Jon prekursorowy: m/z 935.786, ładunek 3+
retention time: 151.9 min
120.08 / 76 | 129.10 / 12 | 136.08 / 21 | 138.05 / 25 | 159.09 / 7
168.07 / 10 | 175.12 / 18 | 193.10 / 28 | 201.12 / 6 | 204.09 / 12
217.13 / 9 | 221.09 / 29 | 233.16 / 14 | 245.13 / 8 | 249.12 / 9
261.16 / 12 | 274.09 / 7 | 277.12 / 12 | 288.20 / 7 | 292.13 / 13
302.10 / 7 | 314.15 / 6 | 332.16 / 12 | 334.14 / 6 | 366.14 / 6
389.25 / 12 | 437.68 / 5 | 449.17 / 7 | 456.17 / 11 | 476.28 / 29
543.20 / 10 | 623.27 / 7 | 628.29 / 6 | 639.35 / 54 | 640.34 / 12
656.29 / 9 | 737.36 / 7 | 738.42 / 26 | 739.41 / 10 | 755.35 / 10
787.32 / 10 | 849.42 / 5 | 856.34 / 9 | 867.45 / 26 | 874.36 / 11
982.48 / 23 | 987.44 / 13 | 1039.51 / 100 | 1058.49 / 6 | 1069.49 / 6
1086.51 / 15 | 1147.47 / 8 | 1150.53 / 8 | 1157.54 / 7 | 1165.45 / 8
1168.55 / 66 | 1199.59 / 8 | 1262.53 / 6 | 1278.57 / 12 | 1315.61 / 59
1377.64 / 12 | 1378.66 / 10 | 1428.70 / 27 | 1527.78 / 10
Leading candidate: GYAPFSPDENSLVLFEGDEVYSTIR (prob. 0.99)
PTMs: none
Formula: C127H185N29O43
Share of listed intensity explained: 75%
Cleavages seen: 16 of 24
Observed mass: 2804.336 Da
Matched peaks:
  120.08 imm. F
  136.08 imm. Y
  175.12 y1
  193.10 a2
  201.12 internal SL
  217.13 internal PF-28
  221.09 b2
  233.16 internal LF-28
  245.13 internal PF
  249.12 internal FE-28
  261.16 internal LF
  277.12 internal FE
  288.20 y2
  292.13 b3
  302.10 internal EGD
  332.16 internal YAP
  334.14 internal FEG
  389.25 y3
  449.17 internal FEGD
  456.17 internal PDEN
  476.28 y4
  623.27 b6
  639.35 y5
  656.29 internal PDENSL
  738.42 y6
  867.45 y7
  982.48 y8
  1039.51 y9
  1147.47 b11-18
  1150.53 y10-18
  1168.55 y10
  1278.57 b12
  1315.61 y11
  1377.64 b13
  1428.70 y12
  1527.78 y13

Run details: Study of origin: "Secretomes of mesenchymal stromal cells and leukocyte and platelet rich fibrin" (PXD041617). The sample comes from Homo sapiens. Recorded for this sample: material: L-PRF conditioned medium; extract: conditioned medium, 3 kDa ultrafiltration. Peptides were produced with trypsin as the protease. Instrument = LTQ Orbitrap Elite; fragmentation = HCD.